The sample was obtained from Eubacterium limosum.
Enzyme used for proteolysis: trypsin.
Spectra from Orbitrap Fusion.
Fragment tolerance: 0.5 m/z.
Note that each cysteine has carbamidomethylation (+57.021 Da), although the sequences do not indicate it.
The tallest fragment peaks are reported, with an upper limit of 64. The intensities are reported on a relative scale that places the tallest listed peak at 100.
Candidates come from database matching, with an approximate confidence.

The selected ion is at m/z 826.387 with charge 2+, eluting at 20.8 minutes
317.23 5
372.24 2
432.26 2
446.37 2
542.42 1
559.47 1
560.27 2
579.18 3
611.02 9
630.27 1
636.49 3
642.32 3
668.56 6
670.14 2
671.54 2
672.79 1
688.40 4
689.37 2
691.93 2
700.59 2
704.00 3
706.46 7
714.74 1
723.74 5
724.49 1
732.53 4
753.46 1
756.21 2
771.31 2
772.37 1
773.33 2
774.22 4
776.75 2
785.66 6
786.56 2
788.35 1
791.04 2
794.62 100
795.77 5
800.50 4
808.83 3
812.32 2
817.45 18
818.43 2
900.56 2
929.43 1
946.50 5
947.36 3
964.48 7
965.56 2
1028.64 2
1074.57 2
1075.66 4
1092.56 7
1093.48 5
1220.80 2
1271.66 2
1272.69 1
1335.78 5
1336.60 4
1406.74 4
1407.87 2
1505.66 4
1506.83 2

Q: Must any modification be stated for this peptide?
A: Yes, the peptide has oxidation on M9.

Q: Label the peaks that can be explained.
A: b4 = 432.26; y4 = 446.37; y5 = 559.47; b5 = 560.27; y10²⁺ = 611.02; b6 = 688.40; y6 = 706.46; y12²⁺ = 732.53; b7-NH3 = 800.50; y8 = 964.48; y8+i = 965.56; y9-H2O = 1074.57; y9 = 1092.56; b9 = 1093.48; b12 = 1406.74; b12+i = 1407.87; b13 = 1505.66; b13+i = 1506.83

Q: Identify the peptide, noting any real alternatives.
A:
#1 GMQDKQEEM[+15.9949]LEAVK (prob. 0.99)

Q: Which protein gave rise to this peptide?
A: Carbon monoxide dehydrogenase (acsE, A0A0U3EME7), residues 172 to 185.

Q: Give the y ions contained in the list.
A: y4, y5, y6, y8, y9, y10 and y12.